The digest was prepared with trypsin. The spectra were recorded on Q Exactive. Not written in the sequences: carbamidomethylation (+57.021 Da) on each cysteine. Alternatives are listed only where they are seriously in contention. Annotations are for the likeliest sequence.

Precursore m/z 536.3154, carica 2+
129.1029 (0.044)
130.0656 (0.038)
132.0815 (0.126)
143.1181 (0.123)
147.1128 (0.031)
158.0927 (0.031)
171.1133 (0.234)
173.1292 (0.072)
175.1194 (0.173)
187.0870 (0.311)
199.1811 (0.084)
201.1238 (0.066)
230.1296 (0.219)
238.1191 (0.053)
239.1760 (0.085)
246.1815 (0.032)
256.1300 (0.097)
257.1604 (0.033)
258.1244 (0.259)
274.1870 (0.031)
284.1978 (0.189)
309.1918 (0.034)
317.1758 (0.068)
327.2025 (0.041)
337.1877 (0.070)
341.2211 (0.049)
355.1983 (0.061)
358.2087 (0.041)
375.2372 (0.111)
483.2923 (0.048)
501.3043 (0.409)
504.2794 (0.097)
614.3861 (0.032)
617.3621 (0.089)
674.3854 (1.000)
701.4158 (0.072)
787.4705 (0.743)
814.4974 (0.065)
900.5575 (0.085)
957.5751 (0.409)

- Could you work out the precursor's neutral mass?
  Mass (neutral) 1070.616 Da, computed as (m/z − 1.00728) × 2.

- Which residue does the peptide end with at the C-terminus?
  K, lysine.

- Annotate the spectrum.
  129.1029: y1-H2O; 147.1128: y1; 230.1296: a2; 246.1815: y2; 258.1244: b2; 483.2923: y5-H2O; 501.3043: y5; 614.3861: y6; 701.4158: y7; 814.4974: y8

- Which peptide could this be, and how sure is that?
  AWISIPGTVK (0.99)
Probably mixed in: IGIIGLETVR [z=2] - 171.1133: b2; 175.1194: y1; 274.1870: y2; 284.1978: b3; 375.2372: y3; 504.2794: y4; 617.3621: y5; 674.3854: y6; 787.4705: y7; 900.5575: y8; 957.5751: y9